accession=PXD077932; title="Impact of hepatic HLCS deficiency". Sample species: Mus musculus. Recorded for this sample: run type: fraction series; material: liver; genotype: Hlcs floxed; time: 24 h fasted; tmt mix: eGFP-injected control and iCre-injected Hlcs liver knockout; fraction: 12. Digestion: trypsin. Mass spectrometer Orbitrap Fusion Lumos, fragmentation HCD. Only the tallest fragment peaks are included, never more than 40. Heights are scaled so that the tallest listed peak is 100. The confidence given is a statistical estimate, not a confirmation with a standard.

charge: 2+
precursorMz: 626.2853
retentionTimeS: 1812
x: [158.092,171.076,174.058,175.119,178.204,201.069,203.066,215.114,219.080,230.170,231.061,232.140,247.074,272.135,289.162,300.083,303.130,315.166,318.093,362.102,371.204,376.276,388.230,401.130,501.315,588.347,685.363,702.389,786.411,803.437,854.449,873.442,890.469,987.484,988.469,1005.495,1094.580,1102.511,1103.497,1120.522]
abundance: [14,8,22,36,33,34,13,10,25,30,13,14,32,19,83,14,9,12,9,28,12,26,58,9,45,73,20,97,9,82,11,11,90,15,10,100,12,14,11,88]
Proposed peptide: MDDSTNSLVGGR
Estimated confidence: confident, 99%
Mods: none
Chemical formula: C48H82N16O21S
Calculated monoisotopic mass: 1250.5561 Da
Precursor mass error: -0.1 ppm
Organism: Mus musculus
Order not shown by the fragments: none
Fragment assignments: y1 = 175.119; y2 = 232.140; y3 = 289.162; y4 = 388.230; y5 = 501.315; y6 = 588.347; y7 = 702.389; y8 = 803.437; y9 = 890.469; y10 = 1005.495; y11 = 1120.522; b2 = 247.074; b3 = 362.102; y1-NH3 = 158.092; y2-NH3 = 215.114; y3-NH3 = 272.135; y4-NH3 = 371.204; y7-NH3 = 685.363; y8-NH3 = 786.411; y9-NH3 = 873.442; y10-H2O = 987.484; y10-NH3 = 988.469; y11-H2O = 1102.511; y11-NH3 = 1103.497; a2 = 219.080; internal DS = 203.066; internal DD = 231.061; internal DDS-H2O = 300.083; internal STN = 303.130; internal NSL = 315.166; internal DDS = 318.093